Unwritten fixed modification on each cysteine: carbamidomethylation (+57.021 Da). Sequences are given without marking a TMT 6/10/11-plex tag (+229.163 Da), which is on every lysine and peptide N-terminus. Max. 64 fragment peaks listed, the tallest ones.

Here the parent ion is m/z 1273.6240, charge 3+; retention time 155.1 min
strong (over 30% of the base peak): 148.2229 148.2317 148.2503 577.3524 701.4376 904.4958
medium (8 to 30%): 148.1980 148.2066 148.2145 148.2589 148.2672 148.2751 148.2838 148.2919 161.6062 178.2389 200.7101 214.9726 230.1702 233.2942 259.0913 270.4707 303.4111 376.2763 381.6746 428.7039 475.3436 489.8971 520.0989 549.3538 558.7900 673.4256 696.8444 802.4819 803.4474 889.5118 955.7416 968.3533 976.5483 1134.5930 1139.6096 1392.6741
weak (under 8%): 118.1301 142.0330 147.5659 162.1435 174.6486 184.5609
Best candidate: ISFPETTEEELEEIASENSDSIYSSTPEVK
Conf.: probable
Elemental formula: C160[13C]8H262N34[15N]2O64
Theoretical neutral mass: 3817.8563 Da
From protein: Serine-threonine kinase receptor-associated protein (STRAP, A0ABI7Z2K7)
Position in protein: 320-349
Taxon: Felis catus
Precursor neutral mass: 3817.850 Da
Residues the ladder does not order: I1-F3, P4-E5, T7-E8, L11-I22, P27-E28
Fragment assignments:
230.17  whole tag
259.09  int EE
376.28  y(1)
475.34  y(2)
549.35  a(3)
577.35  b(3)
701.44  y(4)
802.48  y(5)
803.45  b(5)
889.51  y(6)
904.50  b(6)
976.55  y(7)
1134.59  b(8)
1139.61  y(8)
1392.67  b(10)

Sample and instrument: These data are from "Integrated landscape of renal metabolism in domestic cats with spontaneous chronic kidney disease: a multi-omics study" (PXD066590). The sample was obtained from Felis catus. Sample details: material: kidney cortex. Proteins were proteolysed with trypsin. Recorded on Orbitrap Fusion Lumos.